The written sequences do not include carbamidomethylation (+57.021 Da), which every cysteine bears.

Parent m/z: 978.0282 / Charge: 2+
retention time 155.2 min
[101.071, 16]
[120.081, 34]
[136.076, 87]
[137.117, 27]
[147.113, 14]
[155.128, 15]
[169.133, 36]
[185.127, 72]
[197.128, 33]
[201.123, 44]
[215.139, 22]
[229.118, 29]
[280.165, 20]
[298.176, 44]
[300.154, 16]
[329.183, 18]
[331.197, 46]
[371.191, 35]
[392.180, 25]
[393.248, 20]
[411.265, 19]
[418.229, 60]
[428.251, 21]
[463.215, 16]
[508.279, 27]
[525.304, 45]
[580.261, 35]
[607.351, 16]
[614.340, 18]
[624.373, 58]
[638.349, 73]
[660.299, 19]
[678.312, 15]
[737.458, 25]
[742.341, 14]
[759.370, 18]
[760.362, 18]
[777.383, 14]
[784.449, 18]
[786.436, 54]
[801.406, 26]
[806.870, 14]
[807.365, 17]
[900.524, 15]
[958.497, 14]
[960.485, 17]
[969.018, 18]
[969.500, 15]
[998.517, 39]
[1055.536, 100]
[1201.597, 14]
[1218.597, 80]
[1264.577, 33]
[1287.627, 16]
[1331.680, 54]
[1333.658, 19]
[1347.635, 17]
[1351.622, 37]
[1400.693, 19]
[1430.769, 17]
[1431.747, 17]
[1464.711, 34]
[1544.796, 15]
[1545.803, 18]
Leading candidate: PVTLNVLYGPDGPTISPSK
Match confidence: 0.99
Modifications: none
Elemental formula: C89H143N21O28
Calculated mass: 1954.0411 Da
Precursor mass error: +0.4 ppm
Order not fixed by the main ion series: P1-V2, P10-D11, G12-I15, P17-S18
Marked peaks:
m/z 136.076: imm Y
m/z 147.113: y(1)
m/z 169.133: a(2)
m/z 197.128: b(2)
m/z 201.123: internal VT
m/z 215.139: internal TL
m/z 280.165: b(3)-H2O
m/z 298.176: b(3)
m/z 329.183: internal TLN
m/z 331.197: y(3)
m/z 393.248: b(4)-H2O
m/z 411.265: b(4)
m/z 418.229: y(4)
m/z 428.251: internal VTLN
m/z 508.279: b(5)-NH3
m/z 525.304: b(5)
m/z 607.351: b(6)-NH3
m/z 624.373: b(6)
m/z 737.458: b(7)
m/z 786.436: y(8)
m/z 900.524: b(8)
m/z 969.018: precursor-H2O 2+
m/z 998.517: y(10)
m/z 1055.536: y(11)
m/z 1218.597: y(12)
m/z 1331.680: y(13)
m/z 1430.769: y(14)
m/z 1544.796: y(15)
m/z 1545.803: y(15) isotope

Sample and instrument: Sample species: Homo sapiens. Conditions of this sample: material: breast tumour tissue (FFPE) spiked with super-SILAC mix. Fragmented using HCD.